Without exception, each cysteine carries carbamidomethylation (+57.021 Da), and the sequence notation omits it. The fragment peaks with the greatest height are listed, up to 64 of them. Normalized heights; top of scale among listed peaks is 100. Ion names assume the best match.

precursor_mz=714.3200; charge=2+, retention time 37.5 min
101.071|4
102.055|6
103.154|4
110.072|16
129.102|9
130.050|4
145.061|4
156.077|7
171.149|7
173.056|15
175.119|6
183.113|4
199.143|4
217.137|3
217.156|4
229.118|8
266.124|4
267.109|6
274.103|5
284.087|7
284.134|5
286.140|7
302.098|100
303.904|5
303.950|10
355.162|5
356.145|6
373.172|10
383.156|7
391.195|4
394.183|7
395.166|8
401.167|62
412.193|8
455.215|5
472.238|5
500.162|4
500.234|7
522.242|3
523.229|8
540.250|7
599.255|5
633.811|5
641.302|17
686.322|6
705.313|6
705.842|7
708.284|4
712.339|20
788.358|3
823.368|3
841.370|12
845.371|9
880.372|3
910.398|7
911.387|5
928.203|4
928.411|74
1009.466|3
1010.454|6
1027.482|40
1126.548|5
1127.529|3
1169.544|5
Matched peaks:
101.071 → immonium Q
102.055 → immonium E
110.072 → immonium H
145.061 → a2
156.077 → y1
171.149 → internal VV-CO
173.056 → b2
199.143 → internal VV
229.118 → internal EV
266.124 → y2-H2O
267.109 → y2-NH3
274.103 → a3
284.087 → b3-H2O
284.134 → y2
286.140 → internal GEV
302.098 → b3
373.172 → a4
383.156 → b4-H2O
394.183 → y3-H2O
395.166 → y3-NH3
401.167 → b4
412.193 → y3
472.238 → a5
500.234 → b5
522.242 → y4-H2O
523.229 → y4-NH3
540.250 → y4
641.302 → y5
705.313 → precursor-H2O++
712.339 → y6
823.368 → y7-H2O
841.370 → y7
910.398 → y8-H2O
911.387 → y8-NH3
928.411 → y8
1009.466 → y9-H2O
1010.454 → y9-NH3
1027.482 → y9
1126.548 → y10
Sequence: DGEVVSEATQQQH, firm, 99%
Mods: none
Precursor error: -4.9 ppm
Explained intensity: 81%
Bond coverage: 11 of 12
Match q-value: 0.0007
Organism: Mus musculus
Measured neutral mass: 1426.625 Da
Cleavage: one end was not made by the enzyme

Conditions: Sample from Mus musculus. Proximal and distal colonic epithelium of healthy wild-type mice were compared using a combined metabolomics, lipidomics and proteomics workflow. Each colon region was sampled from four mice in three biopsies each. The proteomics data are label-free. Recorded for this sample: genotype: wild type; health: healthy. The protease here was trypsin. Spectra were acquired by HCD fragmentation; the instrument was Q Exactive HF-X.